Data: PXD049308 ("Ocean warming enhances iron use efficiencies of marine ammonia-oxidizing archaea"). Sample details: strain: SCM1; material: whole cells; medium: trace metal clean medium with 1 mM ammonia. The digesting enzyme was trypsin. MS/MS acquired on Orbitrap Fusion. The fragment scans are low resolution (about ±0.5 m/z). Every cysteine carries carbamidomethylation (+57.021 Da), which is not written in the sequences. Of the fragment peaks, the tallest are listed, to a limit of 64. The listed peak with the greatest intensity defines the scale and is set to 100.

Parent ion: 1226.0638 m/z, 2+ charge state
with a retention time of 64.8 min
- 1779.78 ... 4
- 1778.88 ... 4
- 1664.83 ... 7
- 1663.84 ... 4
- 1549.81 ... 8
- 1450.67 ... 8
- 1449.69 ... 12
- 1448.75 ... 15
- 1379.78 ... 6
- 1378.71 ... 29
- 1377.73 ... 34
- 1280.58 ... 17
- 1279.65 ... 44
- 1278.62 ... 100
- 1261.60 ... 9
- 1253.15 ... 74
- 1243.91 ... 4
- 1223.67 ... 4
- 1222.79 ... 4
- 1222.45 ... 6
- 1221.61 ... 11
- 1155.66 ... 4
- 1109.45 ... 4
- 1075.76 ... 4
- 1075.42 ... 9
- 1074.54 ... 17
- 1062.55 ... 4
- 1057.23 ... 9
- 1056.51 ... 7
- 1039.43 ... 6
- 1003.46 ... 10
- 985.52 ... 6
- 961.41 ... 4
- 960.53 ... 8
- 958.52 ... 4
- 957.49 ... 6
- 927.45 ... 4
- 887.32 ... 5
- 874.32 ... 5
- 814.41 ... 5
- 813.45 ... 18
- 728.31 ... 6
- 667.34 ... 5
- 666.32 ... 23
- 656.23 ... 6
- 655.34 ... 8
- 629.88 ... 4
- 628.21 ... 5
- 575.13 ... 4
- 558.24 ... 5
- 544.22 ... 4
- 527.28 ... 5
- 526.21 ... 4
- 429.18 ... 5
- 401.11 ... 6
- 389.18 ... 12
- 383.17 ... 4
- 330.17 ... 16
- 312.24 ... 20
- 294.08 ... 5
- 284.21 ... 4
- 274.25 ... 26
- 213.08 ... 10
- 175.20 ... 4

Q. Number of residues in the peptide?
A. Residue count: 21.

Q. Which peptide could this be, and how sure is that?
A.
1. ETVVDEDNTAVGFNFFNYDVR [very high, 99%]

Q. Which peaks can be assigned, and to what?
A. 175.20 = y1; 274.25 = y2; 389.18 = y3; 666.32 = y5; 813.45 = y6; 960.53 = y7; 1221.61 = y9; 1278.62 = y10; 1377.73 = y11; 1448.75 = y12; 1549.81 = y13; 1663.84 = y14; 1778.88 = y15; 330.17 = b3; 429.18 = b4; 544.22 = b5; 1003.46 = b9; 1261.60 = y10-NH3; 213.08 = b2-H2O; 312.24 = b3-H2O; 526.21 = b5-H2O; 527.28 = b5-NH3; 655.34 = b6-H2O; 985.52 = b9-H2O; 1155.66 = b11-H2O; 1074.54 = y8 or b10; 667.34 = y5 iso1; 814.41 = y6 iso1; 961.41 = y7 iso1; 1222.45 = y9 iso1; 1279.65 = y10 iso1; 1378.71 = y11 iso1; 1449.69 = y12 iso1; 1779.78 = y15 iso1

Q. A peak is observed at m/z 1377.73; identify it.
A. That's y11 at m/z 1377.73, in other words the last 11 residues (VGFNFFNYDVR), charge 1+.

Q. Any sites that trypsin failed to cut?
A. No.

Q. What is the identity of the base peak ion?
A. The m/z 1278.62 peak is y10, meaning the last 10 residues (GFNFFNYDVR), charge 1+.